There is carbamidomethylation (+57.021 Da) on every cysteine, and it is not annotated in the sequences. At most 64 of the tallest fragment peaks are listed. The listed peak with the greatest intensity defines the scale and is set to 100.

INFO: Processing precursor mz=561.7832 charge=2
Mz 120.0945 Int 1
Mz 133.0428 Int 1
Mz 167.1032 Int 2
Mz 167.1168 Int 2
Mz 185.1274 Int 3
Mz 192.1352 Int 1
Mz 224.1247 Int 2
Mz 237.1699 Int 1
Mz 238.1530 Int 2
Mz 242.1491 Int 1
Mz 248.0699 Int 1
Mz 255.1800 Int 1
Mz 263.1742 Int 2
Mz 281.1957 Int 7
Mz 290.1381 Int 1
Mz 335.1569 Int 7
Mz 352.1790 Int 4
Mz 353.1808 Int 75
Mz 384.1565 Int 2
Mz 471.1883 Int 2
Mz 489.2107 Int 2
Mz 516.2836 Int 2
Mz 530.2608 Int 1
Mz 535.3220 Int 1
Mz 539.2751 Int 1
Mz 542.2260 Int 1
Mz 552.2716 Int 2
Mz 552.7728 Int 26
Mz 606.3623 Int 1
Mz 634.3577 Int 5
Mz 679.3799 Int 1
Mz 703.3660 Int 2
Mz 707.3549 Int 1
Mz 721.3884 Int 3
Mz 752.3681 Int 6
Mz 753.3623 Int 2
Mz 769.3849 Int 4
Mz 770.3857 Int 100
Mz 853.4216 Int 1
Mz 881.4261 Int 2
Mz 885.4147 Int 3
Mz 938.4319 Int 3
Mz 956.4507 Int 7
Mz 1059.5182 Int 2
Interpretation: unidentified
Measured neutral mass: 1121.552 Da

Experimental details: Digested with trypsin. The instrument was Orbitrap Fusion, and the fragmentation method was HCD.